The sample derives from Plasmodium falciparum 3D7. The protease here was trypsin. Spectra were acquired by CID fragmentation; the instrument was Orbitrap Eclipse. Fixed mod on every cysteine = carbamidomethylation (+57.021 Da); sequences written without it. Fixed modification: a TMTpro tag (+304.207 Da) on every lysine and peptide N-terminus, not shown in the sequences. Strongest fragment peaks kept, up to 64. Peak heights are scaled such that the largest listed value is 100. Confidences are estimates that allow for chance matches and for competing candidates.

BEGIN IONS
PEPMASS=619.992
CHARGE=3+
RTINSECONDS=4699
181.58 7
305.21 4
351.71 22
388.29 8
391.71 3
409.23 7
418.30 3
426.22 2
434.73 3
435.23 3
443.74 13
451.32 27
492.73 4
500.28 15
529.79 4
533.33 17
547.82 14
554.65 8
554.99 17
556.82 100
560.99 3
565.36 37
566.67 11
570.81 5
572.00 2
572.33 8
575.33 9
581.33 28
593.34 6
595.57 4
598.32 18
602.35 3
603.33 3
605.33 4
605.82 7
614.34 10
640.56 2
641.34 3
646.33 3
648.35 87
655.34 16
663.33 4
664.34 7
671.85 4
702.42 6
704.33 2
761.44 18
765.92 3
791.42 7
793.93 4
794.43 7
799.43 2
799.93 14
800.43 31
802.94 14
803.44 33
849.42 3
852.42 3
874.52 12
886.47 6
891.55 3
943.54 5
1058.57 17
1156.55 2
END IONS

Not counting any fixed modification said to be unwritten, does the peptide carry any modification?
Yes, specifically phosphorylation on S6.

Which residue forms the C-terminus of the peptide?
Lysine, symbol K.

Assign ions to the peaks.
451.32	y1
565.36	y2
702.42	y3
351.71	y3(2+)
409.23	y4(2+)
492.73	y5(2+)
605.82	y7(2+)
663.33	y8(2+)
418.30	b1
533.33	b2
648.35	b3
761.44	b4
874.52	b5
1156.55	b7
704.33	b9(2+)
799.43	y4-H2O
800.43	y4-NH3
886.47	y5-H3PO4
443.74	y5-H3PO4(2+)
500.28	y6-H3PO4(2+)
556.82	y7-H3PO4(2+)
614.34	y8-H3PO4(2+)
671.85	y9-H3PO4(2+)
943.54	b6-H3PO4
1058.57	b7-H3PO4
598.32	b8-H3PO4(2+)
655.34	b9-H3PO4(2+)
305.21	tag ion

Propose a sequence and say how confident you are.
IDDIIS[Phospho]DHNK (0.99)

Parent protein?
Histone-lysine N-methyltransferase, H3 lysine-4 specific (PF3D7_1221000, Q8I5K3), residues 522 to 531.

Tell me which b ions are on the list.
b1, b2, b3, b4, b5, b7 and b9.